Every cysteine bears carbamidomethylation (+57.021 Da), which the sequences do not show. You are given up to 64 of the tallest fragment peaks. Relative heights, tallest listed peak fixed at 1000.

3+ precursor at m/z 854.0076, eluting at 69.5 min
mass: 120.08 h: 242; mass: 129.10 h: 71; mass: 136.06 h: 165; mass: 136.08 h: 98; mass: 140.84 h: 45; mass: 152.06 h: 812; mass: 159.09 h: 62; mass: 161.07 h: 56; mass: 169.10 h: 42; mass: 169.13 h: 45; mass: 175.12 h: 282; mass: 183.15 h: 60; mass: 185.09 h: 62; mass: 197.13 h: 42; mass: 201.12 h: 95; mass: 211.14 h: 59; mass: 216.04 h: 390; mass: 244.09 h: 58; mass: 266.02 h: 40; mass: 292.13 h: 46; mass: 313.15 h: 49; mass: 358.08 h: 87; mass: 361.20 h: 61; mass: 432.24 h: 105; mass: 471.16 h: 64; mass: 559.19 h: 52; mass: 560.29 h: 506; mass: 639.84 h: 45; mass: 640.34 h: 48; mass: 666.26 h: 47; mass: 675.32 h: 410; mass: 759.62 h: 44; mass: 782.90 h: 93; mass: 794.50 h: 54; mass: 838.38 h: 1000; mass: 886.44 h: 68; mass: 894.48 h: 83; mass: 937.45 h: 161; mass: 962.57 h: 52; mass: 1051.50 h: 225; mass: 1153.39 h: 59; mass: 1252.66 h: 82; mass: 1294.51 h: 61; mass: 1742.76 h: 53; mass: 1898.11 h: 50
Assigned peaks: 175.12: y1 +R; 361.20: y2 +W; 432.24: y3 +A; 560.29: y4 +Q; 675.32: y5 +D; 838.38: y6 +Y; 937.45: y7 +V; 1051.50: y8 +N; 1294.51: y9 +Y[Phospho]; 161.07: a2; 244.09: internal DQ; 292.13: internal SGF; 358.08: internal Y[Phospho]N; 471.16: internal IY[Phospho]N; 120.08: immonium F; 136.08: immonium Y; 159.09: immonium W; 216.04: immonium Y(ph)
Peptide call: GMDSGFAGGEDEIY[Phospho]NVYDQAWR
Chance of being right: 0.95
Not ruled out: none
PTMs: phosphorylation on Y14; Molecular formula: C108H151N28O41PS; Theoretical neutral mass: 2559.0050 Da; Explained intensity: 62%; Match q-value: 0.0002; Protein: SNW domain-containing protein 1 (SNW1, Q13573); Residues: 417-438; Protein's organism: Homo sapiens; Neutral mass: 2559.001 Da

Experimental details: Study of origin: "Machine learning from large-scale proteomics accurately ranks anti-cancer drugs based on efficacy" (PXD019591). Source organism: Homo sapiens. The sample: material: cancer cell line. Proteolytic enzyme: trypsin. Acquisition details: instrument Q Exactive Plus, fragmentation HCD.